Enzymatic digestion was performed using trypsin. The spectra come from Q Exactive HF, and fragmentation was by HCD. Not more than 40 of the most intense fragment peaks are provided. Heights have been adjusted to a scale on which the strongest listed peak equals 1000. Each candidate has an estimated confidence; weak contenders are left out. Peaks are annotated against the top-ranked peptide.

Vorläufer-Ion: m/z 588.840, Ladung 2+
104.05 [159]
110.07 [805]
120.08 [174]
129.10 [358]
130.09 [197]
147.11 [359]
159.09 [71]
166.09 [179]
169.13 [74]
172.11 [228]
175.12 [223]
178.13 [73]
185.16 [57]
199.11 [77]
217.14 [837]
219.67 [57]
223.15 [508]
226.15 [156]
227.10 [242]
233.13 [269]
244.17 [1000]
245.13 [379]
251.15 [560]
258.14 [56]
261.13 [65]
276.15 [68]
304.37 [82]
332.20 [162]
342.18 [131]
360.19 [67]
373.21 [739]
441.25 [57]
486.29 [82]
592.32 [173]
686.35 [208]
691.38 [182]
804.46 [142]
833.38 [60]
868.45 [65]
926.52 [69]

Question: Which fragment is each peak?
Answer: 147.11 = y1, 276.15 = y2, 373.21 = y3, 486.29 = y4, 926.52 = y8, 251.15 = b2, 592.32 = b5, 691.38 = b6, 804.46 = b7, 129.10 = y1-H2O, 130.09 = y1-NH3, 258.14 = y2-H2O, 332.20 = b3-H2O, 223.15 = a2, 199.11 = internal PE-CO, 227.10 = internal PE, 342.18 = internal VNQ, 441.25 = internal VNQV, 110.07 = immonium H

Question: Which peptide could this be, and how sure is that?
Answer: HLVNQVLPEK, probability 0.99

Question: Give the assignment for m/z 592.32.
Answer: The m/z 592.32 peak is b5, meaning the first 5 residues (HLVNQ), charge 1+.

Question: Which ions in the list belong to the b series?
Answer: b2, b5, b6 and b7.